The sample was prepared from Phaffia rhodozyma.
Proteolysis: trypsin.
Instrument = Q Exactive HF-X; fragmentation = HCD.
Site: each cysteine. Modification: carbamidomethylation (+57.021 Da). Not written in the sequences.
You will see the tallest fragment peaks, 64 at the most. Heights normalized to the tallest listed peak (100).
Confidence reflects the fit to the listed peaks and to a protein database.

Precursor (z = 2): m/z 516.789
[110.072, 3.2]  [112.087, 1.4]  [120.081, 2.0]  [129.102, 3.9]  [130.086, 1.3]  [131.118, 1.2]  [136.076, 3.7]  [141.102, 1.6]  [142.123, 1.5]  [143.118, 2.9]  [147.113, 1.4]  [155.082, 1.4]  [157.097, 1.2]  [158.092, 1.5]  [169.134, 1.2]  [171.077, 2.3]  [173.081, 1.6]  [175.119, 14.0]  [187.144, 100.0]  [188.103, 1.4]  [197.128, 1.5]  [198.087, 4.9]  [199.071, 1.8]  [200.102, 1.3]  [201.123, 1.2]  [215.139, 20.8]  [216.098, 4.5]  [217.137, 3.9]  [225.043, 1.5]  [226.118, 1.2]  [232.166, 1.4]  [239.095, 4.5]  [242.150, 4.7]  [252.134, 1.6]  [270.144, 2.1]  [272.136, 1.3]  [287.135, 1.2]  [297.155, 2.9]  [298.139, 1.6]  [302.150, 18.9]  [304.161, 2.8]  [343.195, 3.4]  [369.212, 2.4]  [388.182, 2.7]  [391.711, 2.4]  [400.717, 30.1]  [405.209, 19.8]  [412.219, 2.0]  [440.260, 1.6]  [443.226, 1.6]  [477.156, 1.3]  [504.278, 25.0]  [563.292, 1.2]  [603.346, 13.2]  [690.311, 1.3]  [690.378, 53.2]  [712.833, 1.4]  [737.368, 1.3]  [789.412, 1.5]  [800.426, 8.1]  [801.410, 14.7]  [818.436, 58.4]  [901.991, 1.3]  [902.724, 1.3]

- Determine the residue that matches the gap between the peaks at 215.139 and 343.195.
  The two peaks differ by 128.056; this matches glutamine (Q), residue mass 128.059.

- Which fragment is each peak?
  175.12 y1 +R | 304.16 y2 +E | 405.21 y3 +T | 504.28 y4 +V | 603.35 y5 +V | 690.38 y6 +S | 818.44 y7 +Q | 215.14 b2 +TL | 343.20 b3 +Q | 158.09 y1-17 | 287.14 y2-17 | 388.18 y3-17 | 800.43 y7-18 | 801.41 y7-17 | 400.72 y7-18^2 | 197.13 b2-18 | 412.22 b4-18 | 187.14 a2 | 188.10 int QS-28 | 198.09 int QS-18 | 201.12 int VT | 216.10 int QS | 242.15 int LQ | 112.09 immonium R-17

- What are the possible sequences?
  TLQSVVTER 0.99

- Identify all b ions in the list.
  b2 and b3.

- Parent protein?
  Stomatin family protein (A0A0F7SGR3), residues 214 to 222.